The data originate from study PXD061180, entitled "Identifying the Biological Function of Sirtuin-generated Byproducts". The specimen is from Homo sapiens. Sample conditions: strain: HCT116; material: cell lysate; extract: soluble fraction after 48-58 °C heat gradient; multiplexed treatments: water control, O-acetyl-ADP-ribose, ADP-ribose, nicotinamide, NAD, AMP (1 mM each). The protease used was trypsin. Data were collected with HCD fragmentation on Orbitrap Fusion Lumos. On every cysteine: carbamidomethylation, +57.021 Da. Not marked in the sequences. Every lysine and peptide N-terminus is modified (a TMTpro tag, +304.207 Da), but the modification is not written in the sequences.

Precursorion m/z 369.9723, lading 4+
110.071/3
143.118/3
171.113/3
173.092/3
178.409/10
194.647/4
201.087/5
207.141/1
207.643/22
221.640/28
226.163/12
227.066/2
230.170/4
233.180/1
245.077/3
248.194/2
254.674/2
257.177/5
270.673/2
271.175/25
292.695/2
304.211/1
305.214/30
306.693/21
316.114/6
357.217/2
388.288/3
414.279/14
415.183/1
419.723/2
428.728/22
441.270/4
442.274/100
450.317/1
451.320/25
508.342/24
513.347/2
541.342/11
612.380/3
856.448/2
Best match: HVAEDLGK
Confidence: high, 99%
Molecular formula: C53[13C]14H111N13[15N]4O19
Share of listed intensity explained: 84%
Bond coverage: 6 of 7
Protein: Trifunctional enzyme subunit alpha, mitochondrial (HADHA, P40939)
Position in protein: 598-605
Annotation:
  442.27 b1
  305.21 intact tag
  221.64 b1²⁺
  271.18 b2²⁺
  451.32 y1
  508.34 y2
  428.73 b5²⁺
  306.69 b3²⁺
  414.28 a1
  226.16 y1²⁺
  541.34 b2
  316.11 internal AED
  201.09 internal AE
  110.07 H immonium
  171.11 internal VA
  173.09 internal AE-CO
  245.08 internal ED
  612.38 b3
  143.12 internal VA-CO
  513.35 a2
  856.45 b5
  254.67 y2²⁺
  227.07 internal ED-H2O
  419.72 b5-H2O²⁺
  415.18 internal VAED